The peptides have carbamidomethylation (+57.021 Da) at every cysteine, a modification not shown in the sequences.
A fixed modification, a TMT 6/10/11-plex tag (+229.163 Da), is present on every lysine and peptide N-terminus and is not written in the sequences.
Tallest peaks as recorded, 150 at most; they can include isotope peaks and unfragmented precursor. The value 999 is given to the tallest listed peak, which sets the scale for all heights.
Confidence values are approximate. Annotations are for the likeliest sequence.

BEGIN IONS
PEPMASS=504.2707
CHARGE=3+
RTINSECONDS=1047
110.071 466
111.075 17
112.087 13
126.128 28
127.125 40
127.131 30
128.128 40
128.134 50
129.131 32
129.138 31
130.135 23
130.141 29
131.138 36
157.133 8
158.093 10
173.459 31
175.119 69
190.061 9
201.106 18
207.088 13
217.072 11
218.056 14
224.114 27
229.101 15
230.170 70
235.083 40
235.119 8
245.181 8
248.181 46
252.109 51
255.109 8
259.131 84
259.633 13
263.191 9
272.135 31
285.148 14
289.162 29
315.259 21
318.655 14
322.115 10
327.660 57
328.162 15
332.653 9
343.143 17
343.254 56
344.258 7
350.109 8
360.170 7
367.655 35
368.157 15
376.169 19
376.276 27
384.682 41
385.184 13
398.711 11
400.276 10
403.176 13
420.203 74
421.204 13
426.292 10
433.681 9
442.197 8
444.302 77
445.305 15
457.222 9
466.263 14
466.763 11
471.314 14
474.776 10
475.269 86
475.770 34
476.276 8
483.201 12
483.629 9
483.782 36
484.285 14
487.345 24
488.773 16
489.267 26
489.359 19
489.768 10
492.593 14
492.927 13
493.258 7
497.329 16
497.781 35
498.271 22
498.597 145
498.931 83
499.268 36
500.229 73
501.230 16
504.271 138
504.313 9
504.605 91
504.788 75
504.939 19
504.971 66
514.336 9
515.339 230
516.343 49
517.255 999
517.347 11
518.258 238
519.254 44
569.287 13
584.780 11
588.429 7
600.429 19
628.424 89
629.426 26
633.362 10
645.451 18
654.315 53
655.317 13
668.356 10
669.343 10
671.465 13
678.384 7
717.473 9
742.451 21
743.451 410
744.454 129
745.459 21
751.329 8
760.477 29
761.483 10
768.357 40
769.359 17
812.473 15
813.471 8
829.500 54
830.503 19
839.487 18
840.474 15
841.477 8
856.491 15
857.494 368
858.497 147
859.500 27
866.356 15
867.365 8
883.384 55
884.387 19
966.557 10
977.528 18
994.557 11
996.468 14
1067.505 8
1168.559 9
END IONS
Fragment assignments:
- H immonium, 110.071
- H immonium isotope, 111.075
- R-NH3 immonium, 112.087
- tag reporter, 126.128
- tag reporter, 127.125
- tag reporter, 127.131
- tag reporter, 128.128
- tag reporter, 128.134
- tag reporter, 129.131
- tag reporter, 129.138
- tag reporter, 130.135
- tag reporter, 130.141
- tag reporter, 131.138
- y1-NH3, 158.093
- y1, 175.119
- int PM-CO, 201.106
- int NH-CO, 224.114
- int PM, 229.101
- cleaved tag, 230.170
- int HP, 235.119
- int NH, 252.109
- y4^2, 259.131
- y4^2 isotope, 259.633
- y2-NH3, 272.135
- y2, 289.162
- a1, 315.259
- y5^2, 327.660
- y5^2 isotope, 328.162
- int PMN, 343.143
- b1, 343.254
- b1 isotope, 344.258
- y6-NH3^2, 376.169
- y6^2, 384.682
- y6^2 isotope, 385.184
- y3-NH3, 403.176
- y3, 420.203
- y3 isotope, 421.204
- b2-H2O, 426.292
- y7-NH3^2, 433.681
- y7^2, 442.197
- b2, 444.302
- b2 isotope, 445.305
- a3, 487.345
- b7-H2O^2, 488.773
- b7-NH3^2, 489.267
- b7-NH3^2 isotope, 489.768
- b3-H2O, 497.329
- b7^2, 497.781
- parent-H2O^3, 498.271
- parent-NH3^3, 498.597
- parent-NH3^3 isotope, 498.931
- parent-NH3^3 2nd isotope, 499.268
- y4-NH3, 500.229
- y4-NH3 isotope, 501.230
- parent^3, 504.271
- parent^3 isotope, 504.605
- parent^3 2nd isotope, 504.939
- b3, 515.339
- b3 isotope, 516.343
- y4, 517.255
- b3 2nd isotope, 517.347
- y4 isotope, 518.258
- y10^2, 584.780
- a4, 600.429
- b4, 628.424
- b4 isotope, 629.426
- y5, 654.315
- y5 isotope, 655.317
- b5, 743.451
- b5 isotope, 744.454
- b5 2nd isotope, 745.459
- y6-NH3, 751.329
- y6, 768.357
- y6 isotope, 769.359
- a6, 829.500
- a6 isotope, 830.503
- b6-H2O, 839.487
- b6-NH3, 840.474
- b6-NH3 isotope, 841.477
- b6, 857.494
- b6 isotope, 858.497
- b6 2nd isotope, 859.500
- y7-NH3, 866.356
- y7-NH3 isotope, 867.365
- y7, 883.384
- y7 isotope, 884.387
- a7, 966.557
- b7-NH3, 977.528
- b7, 994.557
- y8, 996.468
- y9, 1067.505
- y10, 1168.559
Sequences that fit:
1. LTAIDNHPMNR 99%
PTMs: only the fixed ones
Formula: C61[13C]4H108N19[15N]O19S
Calculated monoisotopic mass: 1509.7925 Da
Mass error: -1.5 ppm
Share of listed intensity explained: 84%
Bonds covered: 10 of 10
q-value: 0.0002
Protein: Apoptosis facilitator Bcl-2-like protein 14 (BCL2L14, Q9BZR8)
Protein positions: 282-292
Measured neutral mass: 1509.790 Da

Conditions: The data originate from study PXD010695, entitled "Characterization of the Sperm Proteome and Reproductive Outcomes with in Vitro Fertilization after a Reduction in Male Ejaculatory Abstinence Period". Organism(s): Homo sapiens. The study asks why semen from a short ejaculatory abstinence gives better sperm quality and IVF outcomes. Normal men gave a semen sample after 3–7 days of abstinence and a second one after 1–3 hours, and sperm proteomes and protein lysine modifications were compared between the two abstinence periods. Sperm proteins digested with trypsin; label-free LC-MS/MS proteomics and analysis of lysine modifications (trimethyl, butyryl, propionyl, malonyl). Sample details: material: sperm from semen; clinical group: normal. The peptides come from proteins digested with trypsin. Setup: Orbitrap Fusion, HCD.